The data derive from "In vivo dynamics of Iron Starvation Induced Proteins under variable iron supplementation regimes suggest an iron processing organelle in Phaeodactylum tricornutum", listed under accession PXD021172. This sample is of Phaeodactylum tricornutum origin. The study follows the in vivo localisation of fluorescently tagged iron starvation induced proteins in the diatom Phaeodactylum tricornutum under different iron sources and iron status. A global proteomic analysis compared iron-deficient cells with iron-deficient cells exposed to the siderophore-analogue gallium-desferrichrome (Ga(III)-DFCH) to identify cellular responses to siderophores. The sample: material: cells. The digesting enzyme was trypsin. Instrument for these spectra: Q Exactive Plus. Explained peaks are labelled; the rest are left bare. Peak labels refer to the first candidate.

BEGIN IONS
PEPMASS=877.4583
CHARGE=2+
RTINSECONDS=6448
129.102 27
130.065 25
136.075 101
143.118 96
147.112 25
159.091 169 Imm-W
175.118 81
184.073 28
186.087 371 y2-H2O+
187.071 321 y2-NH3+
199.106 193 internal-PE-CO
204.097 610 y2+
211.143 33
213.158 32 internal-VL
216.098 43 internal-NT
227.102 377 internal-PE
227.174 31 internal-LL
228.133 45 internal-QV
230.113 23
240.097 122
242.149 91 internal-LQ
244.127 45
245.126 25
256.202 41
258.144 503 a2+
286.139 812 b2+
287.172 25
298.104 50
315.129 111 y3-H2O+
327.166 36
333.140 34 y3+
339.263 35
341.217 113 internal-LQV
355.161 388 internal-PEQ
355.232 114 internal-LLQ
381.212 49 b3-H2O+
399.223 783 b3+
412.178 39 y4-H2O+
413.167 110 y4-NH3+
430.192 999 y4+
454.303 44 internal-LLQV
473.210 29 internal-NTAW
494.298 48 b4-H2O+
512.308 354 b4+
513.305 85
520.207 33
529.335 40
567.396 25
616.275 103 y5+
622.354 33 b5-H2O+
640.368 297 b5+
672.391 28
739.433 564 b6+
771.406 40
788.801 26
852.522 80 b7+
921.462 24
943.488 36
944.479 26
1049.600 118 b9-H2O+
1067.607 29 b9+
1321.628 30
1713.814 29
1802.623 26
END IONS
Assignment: (cam)-DLLLQVLNTAWPEQG
Probability correct: 65%
Alternative assignments: D(cam)LLLQVLNTAWPEQG (confidence 5%)
The peaks do not settle the modification site.